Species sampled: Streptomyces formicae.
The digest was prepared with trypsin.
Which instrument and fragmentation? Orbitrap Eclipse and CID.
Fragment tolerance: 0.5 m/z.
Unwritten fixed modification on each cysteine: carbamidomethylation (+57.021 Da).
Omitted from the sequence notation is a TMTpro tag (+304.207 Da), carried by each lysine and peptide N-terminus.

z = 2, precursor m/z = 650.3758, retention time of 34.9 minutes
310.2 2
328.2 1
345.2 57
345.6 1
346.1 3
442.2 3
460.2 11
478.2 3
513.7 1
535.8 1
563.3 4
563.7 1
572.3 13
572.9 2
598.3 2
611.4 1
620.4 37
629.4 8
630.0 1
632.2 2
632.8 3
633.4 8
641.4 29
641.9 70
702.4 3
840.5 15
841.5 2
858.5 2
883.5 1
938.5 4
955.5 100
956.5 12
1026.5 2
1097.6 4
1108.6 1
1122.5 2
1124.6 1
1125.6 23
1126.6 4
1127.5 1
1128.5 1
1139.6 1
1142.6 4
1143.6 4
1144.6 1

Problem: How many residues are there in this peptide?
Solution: 8 residues.

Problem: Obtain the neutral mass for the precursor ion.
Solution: Taking the proton mass 1.00728 off the m/z and then multiplying by 2 gives 1298.737 Da.

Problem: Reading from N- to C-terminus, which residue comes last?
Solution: Arginine, written R.

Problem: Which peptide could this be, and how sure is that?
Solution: HRIEDAVR
Probability correct: 0.99

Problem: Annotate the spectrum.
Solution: b5 955.5, y3 345.2, precursor-H2O^2 641.4, b7 1125.6, b4 840.5, y5-NH3 572.3, b5 13C 956.5, y4 460.2, b7^2 563.3, b5-NH3 938.5, a7 1097.6, b7 13C 1126.6, b5^2 478.2, y6 702.4, b6 1026.5, b2 598.3, y7 858.5

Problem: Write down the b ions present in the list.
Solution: b2, b4, b5, b6 and b7.